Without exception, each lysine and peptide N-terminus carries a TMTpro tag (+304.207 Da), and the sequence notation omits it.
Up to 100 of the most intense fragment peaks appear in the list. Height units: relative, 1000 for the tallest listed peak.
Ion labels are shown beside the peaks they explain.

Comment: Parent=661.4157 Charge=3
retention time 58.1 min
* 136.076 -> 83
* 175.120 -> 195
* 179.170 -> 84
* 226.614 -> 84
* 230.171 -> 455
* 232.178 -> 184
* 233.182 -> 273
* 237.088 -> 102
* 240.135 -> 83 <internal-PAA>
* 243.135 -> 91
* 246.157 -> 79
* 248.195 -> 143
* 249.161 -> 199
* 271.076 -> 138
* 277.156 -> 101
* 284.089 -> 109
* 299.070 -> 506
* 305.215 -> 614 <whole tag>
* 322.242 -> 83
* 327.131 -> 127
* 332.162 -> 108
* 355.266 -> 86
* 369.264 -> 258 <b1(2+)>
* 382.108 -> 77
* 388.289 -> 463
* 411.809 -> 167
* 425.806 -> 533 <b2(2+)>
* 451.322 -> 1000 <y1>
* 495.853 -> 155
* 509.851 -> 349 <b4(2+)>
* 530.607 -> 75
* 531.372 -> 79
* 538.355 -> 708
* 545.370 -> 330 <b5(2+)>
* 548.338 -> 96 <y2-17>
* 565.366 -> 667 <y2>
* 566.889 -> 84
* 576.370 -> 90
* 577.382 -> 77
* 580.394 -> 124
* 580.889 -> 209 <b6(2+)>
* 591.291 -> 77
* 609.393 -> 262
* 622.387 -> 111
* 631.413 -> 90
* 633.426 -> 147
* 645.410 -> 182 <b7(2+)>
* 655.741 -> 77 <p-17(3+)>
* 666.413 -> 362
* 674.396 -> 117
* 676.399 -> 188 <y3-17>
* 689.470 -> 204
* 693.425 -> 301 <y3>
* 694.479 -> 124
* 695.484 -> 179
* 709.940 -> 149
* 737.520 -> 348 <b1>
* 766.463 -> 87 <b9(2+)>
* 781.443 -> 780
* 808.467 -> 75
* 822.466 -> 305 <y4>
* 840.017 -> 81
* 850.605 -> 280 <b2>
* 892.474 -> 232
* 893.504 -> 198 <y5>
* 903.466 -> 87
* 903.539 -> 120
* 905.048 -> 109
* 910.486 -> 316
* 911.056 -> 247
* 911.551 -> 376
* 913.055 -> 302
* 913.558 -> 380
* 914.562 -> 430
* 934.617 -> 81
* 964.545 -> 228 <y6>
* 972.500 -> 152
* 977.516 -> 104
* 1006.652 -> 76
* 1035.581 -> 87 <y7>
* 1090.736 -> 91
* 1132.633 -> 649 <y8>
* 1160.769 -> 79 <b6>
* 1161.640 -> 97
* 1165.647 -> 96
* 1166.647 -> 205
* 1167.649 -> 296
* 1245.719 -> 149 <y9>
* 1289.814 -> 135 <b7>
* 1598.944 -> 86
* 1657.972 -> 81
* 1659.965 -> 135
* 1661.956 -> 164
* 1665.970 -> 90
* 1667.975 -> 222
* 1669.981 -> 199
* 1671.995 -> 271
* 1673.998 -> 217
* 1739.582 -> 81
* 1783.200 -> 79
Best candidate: KLPAAAEQNK
Conf.: confident, 99%
Modified residues: only the fixed ones
Molecular formula: C70[13C]21H155N17[15N]6O24
Protein match: Synaptotagmin-like protein 2 (Sytl2, Q99N50)
Residues: 80-89
Precursor neutral mass: 1981.225 Da
Order taken from the database: none

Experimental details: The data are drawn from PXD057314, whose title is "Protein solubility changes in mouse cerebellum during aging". The sample under study is from Mus musculus. The study examines how protein solubility in mouse cerebellum changes with age, profiling soluble and insoluble (insolubilome) tissue fractions. Samples were pooled in one 18-plex TMT set, and each run is one basic pH reverse phase fraction of that pooled mix. Conditions of this sample: run type: fraction series; material: cerebellum; fraction: 20. Proteins were proteolysed with trypsin. Instrument and fragmentation method: Orbitrap Exploris 480, HCD.